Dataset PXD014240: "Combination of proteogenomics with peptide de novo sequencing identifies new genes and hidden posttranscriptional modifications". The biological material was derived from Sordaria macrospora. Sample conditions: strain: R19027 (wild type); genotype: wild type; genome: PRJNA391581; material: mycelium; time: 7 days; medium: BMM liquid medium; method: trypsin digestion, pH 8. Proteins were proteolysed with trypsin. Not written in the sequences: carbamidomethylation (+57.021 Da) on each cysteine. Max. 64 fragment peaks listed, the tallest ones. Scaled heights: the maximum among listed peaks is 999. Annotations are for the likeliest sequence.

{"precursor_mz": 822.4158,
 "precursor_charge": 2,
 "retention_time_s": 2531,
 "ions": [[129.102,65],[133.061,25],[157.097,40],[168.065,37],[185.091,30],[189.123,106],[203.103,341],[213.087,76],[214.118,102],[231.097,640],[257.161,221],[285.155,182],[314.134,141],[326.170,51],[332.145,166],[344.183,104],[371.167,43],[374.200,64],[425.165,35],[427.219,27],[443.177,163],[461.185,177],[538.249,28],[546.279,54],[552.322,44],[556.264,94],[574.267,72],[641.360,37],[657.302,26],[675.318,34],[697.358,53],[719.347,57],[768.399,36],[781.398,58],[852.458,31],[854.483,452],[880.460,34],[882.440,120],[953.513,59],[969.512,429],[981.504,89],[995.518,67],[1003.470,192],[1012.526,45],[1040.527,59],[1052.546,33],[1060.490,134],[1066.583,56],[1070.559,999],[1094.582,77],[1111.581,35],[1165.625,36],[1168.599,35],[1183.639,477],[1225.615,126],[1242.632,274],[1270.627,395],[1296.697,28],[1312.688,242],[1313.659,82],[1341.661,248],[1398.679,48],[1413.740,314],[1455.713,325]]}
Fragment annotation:
189.12	y2
374.20	y5
641.36	y8
854.48	y10
969.51	y11
1070.56	y12
1183.64	y13
1312.69	y14
1413.74	y15
231.10	b2
332.15	b3
461.19	b4
574.27	b5
675.32	b6
1003.47	b9
1060.49	b10
1270.63	b12
1341.66	b13
1398.68	b14
1455.71	b15
285.16	y4-H2O
1052.55	y12-H2O
1165.63	y13-H2O
213.09	b2-H2O
314.13	b3-H2O
443.18	b4-H2O
556.26	b5-H2O
657.30	b6-H2O
719.35	b15-H2O++
203.10	a2
546.28	a5
1242.63	a12
1313.66	a13
129.10	int(GV-CO)
157.10	int(GV)
214.12	int(GGV)
326.17	int(TEL-H2O)
344.18	int(TEL)
Sequence: TETELTDGRGPIAGGVA
Confidence: 99%
Monoisotopic mass: 1642.8162 Da; Intensity explained: 83%; Protein match: SMP domain-containing protein (SMACR_03184, A0A8S9A5M4); Residues: 36-52; Organism: Sordaria macrospora; Precursor neutral mass: 1642.817 Da; Order not fixed by the main ion series: T1-E2, G8-R9, P11-I12, V16-A17